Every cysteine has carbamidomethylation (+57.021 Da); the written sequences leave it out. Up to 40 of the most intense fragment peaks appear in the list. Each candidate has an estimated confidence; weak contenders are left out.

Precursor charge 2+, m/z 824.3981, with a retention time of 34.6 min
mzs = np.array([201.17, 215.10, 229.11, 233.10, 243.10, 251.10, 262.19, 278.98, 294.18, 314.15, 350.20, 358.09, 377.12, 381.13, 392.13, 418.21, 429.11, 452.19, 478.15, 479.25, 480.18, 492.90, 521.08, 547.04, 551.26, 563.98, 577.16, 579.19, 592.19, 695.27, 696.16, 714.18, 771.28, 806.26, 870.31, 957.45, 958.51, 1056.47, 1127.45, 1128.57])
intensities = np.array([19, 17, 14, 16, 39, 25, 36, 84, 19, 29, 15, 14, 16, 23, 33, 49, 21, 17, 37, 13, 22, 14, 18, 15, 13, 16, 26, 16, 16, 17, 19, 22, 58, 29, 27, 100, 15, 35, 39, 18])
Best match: YDLEAVSVGHVTDDK
Confidence: confident, 99%
Modified residues: none | Calculated monoisotopic mass: 1646.7788 Da | Precursor error: +1.7 ppm | Intensity explained: 58% | Bonds covered: 12 of 14 | Protein: Phosphoribosylformylglycinamidine synthase subunit PurL (purL, P12042) | Taxon: Bacillus subtilis | Precursor neutral mass: 1646.782 Da
Interpreted peaks: 262.19 y2+ | 377.12 y3+ | 478.15 y4+ | 577.16 y5+ | 714.18 y6+ | 771.28 y7+ | 870.31 y8+ | 957.45 y9+ | 1056.47 y10+ | 1127.45 y11+ | 278.98 b2+ | 392.13 b3+ | 521.08 b4+ | 592.19 b5+ | 696.16 y6-H2O+ | 251.10 a2+ | 958.51 y9+ M+1 | 1128.57 y11+ M+1

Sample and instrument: In terms of species, the sample is from Bacillus subtilis subsp. subtilis NCIB 3610 = ATCC 6051 = DSM 10. The sample: strain: NCIB 3610; material: pellicle biofilm cells; time: 28 h. Digestion of the proteins employed trypsin. Spectra were acquired by HCD fragmentation. Fragment m/z values are accurate only to about 0.5.